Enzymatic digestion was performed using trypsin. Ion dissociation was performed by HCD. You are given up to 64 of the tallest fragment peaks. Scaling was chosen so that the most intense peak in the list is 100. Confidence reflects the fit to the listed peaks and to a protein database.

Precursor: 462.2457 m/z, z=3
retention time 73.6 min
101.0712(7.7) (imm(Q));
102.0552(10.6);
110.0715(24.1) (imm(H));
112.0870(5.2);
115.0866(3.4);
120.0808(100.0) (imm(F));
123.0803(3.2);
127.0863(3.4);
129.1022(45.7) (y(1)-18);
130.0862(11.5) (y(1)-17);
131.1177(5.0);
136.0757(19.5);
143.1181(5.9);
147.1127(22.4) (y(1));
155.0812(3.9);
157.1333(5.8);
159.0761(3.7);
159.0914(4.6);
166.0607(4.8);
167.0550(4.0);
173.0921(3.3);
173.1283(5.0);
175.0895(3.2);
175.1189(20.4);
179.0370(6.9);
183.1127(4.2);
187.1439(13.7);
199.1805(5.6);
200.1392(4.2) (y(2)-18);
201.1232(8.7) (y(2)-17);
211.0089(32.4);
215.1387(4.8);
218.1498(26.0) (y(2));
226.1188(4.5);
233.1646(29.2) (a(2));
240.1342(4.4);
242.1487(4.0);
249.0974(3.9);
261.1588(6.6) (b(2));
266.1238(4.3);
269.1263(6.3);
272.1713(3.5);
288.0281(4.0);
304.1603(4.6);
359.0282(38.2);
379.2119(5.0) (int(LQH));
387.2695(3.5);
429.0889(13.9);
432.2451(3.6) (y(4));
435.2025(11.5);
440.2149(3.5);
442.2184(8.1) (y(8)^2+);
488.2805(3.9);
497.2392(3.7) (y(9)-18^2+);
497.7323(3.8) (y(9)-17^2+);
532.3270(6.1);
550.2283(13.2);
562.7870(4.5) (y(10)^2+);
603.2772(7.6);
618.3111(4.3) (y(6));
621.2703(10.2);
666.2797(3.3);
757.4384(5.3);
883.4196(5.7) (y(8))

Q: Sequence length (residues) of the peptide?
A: It has 12 residues.

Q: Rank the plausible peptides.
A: FLLQHQADVN(deam)AK (confidence 0.99)

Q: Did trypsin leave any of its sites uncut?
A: Zero missed sites.

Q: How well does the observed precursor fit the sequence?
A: Calculation gives m/z 462.2455, hence an error of +0.4 ppm.

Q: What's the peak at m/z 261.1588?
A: m/z: 261.1588 | Ion: b(2) | Description: the first 2 residues (FL), charge 1+